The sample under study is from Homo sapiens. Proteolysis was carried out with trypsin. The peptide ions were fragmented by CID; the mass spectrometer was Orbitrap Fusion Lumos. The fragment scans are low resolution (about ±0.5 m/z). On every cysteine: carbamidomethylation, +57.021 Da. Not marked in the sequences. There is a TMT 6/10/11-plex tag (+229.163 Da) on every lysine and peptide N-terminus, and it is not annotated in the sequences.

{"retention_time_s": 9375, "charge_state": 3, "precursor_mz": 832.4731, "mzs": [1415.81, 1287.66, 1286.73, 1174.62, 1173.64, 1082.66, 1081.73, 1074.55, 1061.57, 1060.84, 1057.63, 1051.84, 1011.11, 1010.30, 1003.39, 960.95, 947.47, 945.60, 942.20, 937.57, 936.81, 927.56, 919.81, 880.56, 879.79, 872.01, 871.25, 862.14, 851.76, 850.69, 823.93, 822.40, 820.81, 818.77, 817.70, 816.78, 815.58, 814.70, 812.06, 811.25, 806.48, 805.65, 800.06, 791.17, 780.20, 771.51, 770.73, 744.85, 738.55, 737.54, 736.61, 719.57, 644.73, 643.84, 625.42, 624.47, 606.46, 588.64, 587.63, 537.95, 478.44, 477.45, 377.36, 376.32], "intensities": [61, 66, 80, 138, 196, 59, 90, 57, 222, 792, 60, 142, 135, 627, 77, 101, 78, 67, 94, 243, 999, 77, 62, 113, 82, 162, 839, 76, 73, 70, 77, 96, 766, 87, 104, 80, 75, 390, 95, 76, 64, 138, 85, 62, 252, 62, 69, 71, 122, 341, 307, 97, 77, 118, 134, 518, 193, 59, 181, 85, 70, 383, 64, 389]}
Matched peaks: [(376.32, "y1"), (377.36, "y1 iso1"), (477.45, "y2"), (478.44, "y2 iso1"), (537.95, "b7++"), (606.46, "y3-H2O"), (624.47, "y3"), (643.84, "b9++"), (719.57, "y4-H2O"), (736.61, "b11++"), (737.54, "y4"), (738.55, "y4 iso1"), (780.20, "b12++"), (814.70, "b13-H2O++"), (850.69, "y5"), (871.25, "b14-H2O++"), (936.81, "b15++"), (1010.30, "b16++"), (1051.84, "b17-H2O++"), (1057.63, "b7-NH3"), (1060.84, "b17++"), (1074.55, "b7"), (1081.73, "y8"), (1082.66, "y8 iso1"), (1173.64, "b8"), (1174.62, "b8 iso1"), (1286.73, "b9"), (1287.66, "b9 iso1")]
Best hit: NWLSSWAVLQGSSLLFTK
Confidence in the match: secure, 99%
Modifications: only the fixed ones
Theoretical neutral mass: 2494.3990 Da
Share of listed intensity explained: 64%
Backbone bonds with an ion: 11 of 17
Protein: Rho GTPase-activating protein 12 (ARHGAP12, Q8IWW6)
Protein positions: 485-502
Residues the ladder does not order: N1-A7